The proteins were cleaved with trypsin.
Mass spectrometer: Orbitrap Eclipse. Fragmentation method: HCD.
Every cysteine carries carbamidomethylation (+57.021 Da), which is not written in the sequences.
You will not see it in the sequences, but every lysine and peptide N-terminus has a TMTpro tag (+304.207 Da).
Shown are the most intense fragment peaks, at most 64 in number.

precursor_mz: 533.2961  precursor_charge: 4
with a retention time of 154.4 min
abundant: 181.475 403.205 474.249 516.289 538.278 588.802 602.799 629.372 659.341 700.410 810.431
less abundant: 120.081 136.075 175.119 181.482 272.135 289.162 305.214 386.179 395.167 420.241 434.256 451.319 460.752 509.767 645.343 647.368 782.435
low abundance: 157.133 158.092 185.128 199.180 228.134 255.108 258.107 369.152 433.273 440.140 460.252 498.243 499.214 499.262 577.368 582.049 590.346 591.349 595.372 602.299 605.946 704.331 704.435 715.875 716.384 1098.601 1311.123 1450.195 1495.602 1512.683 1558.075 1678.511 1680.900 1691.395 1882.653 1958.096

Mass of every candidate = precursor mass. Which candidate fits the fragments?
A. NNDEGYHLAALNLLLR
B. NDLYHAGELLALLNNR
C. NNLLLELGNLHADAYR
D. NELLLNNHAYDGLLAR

B, i.e. NDLYHAGELLALLNNR.

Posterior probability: 0.98
Annotation:
175.119	y1
289.162	y2
403.205	y3
516.289	y4
629.372	y5
700.410	y6
647.368	b3
810.431	b4
474.249	b5++
509.767	b6++
538.278	b7++
602.799	b8++
659.341	b9++
158.092	y1-NH3
272.135	y2-NH3
386.179	y3-NH3
499.262	y4-NH3
782.435	a4
157.133	LA-CO internal
185.128	LA internal
228.134	LN internal
258.107	AGE internal
395.167	HAGE internal
136.075	imm. Y
305.214	cleaved tag